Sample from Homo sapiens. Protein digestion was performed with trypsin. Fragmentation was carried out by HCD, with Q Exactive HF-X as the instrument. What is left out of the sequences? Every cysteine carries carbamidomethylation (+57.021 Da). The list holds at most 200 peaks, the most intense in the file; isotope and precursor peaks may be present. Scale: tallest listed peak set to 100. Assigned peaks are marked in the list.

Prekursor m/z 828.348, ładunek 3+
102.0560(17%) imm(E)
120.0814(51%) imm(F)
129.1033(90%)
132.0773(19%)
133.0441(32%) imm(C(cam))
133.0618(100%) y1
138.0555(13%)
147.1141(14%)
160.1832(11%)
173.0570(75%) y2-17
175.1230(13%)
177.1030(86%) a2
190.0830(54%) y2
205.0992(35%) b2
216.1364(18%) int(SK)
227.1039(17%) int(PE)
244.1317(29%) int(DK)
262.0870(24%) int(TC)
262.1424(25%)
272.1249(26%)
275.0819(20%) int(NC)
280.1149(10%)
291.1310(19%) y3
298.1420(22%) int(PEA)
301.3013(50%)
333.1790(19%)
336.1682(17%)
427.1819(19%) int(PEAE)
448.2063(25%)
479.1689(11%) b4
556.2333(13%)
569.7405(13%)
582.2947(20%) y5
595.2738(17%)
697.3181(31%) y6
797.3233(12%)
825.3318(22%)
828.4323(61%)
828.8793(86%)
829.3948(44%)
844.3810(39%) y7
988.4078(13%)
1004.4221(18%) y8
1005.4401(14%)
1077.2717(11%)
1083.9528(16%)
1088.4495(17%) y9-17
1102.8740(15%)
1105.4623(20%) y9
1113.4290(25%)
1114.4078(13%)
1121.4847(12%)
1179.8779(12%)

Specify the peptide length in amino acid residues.
Peptide length = 21 residues.

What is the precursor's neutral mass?
It comes to 2482.022 Da, via (m/z − 1.00728) × 3.

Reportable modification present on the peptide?
Modifications to report: none.

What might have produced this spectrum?
1) GFNCESKPEAEETCFDKYTGN (99%)

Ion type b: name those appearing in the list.
b2 and b4.

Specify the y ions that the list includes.
y1, y2, y3, y5, y6, y7, y8 and y9.

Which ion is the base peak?
The signal at m/z 133.0618 is annotated y1: the last residue (N), charge 1+.

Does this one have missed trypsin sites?
The peptide has 1, after K17.